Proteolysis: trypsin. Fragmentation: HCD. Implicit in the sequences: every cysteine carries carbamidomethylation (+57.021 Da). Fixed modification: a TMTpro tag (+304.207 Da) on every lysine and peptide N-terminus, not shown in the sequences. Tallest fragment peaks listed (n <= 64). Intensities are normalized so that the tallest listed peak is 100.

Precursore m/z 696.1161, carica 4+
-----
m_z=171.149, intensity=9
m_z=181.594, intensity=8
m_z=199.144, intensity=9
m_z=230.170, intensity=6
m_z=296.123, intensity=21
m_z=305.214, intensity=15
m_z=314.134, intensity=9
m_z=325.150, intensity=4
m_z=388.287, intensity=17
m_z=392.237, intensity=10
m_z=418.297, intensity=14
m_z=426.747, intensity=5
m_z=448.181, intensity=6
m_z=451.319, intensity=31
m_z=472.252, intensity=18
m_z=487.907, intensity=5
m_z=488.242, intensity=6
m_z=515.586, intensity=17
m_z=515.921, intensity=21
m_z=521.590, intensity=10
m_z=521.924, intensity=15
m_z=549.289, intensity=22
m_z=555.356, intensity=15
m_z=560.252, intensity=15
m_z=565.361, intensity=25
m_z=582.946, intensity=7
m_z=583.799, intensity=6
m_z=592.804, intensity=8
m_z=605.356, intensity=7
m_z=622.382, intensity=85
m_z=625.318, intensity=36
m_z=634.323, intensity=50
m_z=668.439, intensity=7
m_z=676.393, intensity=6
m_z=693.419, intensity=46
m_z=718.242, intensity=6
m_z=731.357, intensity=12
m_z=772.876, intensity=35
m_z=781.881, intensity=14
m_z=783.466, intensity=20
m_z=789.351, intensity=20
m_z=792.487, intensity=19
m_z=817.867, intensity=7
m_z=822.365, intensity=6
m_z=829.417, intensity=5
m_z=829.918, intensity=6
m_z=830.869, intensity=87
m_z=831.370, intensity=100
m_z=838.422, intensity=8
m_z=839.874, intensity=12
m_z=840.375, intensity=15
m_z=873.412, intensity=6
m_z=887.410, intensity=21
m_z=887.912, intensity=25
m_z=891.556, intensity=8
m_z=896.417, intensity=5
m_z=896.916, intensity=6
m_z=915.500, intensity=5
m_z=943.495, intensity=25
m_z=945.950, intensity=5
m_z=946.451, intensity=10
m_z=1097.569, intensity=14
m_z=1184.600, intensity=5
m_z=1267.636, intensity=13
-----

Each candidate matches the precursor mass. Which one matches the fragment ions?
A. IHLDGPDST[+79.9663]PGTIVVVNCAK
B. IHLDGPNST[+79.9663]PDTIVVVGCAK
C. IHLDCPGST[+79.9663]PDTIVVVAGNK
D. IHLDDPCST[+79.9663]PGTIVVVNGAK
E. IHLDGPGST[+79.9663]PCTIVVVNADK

IHLDCPGST[+79.9663]PDTIVVVAGNK (C).

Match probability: 0.95
Other contenders: IHLDCPGS[+79.9663]TPDTIVVVAGNK, probability 0.05
Identified fragments (top candidate):
171.149 internal VV-28
199.144 internal VV
296.123 internal PDT-18
305.214 cleaved tag
314.134 internal PDT
392.237 b4(2+)
418.297 b1
451.319 y1
472.252 b5(2+)
549.289 b7(2+)
555.356 b2
565.361 y2
583.799 b8-18(2+)
592.804 b8(2+)
605.356 y3-17
622.382 y3
634.323 b9-98(2+)
668.439 b3
676.393 y4-17
693.419 y4
783.466 b4
789.351 b11(2+)
792.487 y5
830.869 b12-18(2+)
831.370 b12-18(2+)+i
839.874 b12(2+)
840.375 b12(2+)+i
887.410 b13-18(2+)
887.912 b13-18(2+)+i
891.556 y6
896.417 b13(2+)
896.916 b13(2+)+i
915.500 a5
943.495 b5
945.950 b14(2+)
946.451 b14(2+)+i
1097.569 b7
1184.600 b8
1267.636 b9-98